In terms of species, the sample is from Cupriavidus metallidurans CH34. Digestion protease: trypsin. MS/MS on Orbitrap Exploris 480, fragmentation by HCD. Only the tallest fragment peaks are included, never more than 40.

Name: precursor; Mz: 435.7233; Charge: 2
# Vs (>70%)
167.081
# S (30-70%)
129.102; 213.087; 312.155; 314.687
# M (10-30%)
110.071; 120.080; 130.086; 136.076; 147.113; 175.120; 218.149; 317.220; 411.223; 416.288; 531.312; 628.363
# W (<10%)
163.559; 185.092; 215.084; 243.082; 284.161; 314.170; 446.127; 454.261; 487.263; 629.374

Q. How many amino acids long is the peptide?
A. Residue count: 8.

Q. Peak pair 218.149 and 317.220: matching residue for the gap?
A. The residue matching the gap of 99.071 is valine (V), residue mass 99.068.

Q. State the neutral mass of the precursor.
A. Neutral mass = 2 × (m/z − 1.00728) = 869.432 Da.

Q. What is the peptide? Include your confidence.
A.
#1 (pyro)-QMPDVVAK, probability 99%

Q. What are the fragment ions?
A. 147.113 [y1]; 218.149 [y2]; 317.220 [y3]; 416.288 [y4]; 531.312 [y5]; 628.363 [y6]; 314.687 [y6^2+]; 243.082 [b2]; 129.102 [y1-H2O]; 130.086 [y1-NH3]; 215.084 [a2]; 312.155 [int PDV]; 314.170 [int DVV]; 411.223 [int PDVV]

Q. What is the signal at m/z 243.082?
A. At m/z 243.082 the ion is b2, which denotes the first 2 residues (QM), charge 1+.

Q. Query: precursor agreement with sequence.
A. Calculated m/z: 435.7231; error: +0.4 ppm.

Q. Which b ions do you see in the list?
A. b2.